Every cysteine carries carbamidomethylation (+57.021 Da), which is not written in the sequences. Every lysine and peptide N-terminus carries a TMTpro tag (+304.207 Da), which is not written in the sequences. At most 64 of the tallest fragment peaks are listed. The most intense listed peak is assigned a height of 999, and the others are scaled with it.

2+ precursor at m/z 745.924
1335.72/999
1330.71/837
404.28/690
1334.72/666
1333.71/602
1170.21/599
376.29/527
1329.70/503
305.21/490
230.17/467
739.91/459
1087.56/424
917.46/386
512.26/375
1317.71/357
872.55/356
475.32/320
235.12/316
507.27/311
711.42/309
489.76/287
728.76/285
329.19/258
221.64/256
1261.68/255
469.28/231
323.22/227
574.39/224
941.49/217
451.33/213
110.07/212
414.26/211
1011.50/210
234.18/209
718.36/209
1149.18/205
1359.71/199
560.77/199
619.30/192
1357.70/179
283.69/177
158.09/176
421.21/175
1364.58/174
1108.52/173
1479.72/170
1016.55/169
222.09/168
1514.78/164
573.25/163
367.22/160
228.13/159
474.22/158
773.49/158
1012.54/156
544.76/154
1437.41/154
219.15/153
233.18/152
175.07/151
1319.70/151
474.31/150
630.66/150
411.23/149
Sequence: VAVQAVQAMNR
Match confidence: 0.99
Next best: none found
Modified residues: only the fixed ones
Molecular formula: C57[13C]7H112N18[15N]2O18S
Calculated monoisotopic mass: 1489.8360 Da
Cleavages seen: 5 of 10
Taxon: Homo sapiens
Precursor neutral mass: 1489.833 Da
Order taken from the database: Q4-A5, Q7-R11
Assigned peaks: y5 619.30, y6 718.36, y8 917.46, y9 1016.55, y10 1087.56, b1 404.28, b2 475.32, b3 574.39, b5 773.49, b6 872.55, y1-NH3 158.09, y4-NH3 474.22, a1 376.29, whole tag 305.21

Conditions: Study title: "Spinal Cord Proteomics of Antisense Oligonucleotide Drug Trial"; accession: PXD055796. The sample was sourced from Homo sapiens. Experimental condition: run type: fraction series; material: spinal cord tissue; extract: high-pH reversed-phase peptide fraction; fraction: 05. Peptides were produced with trypsin as the protease. Instrument: Orbitrap Astral; fragmentation: HCD.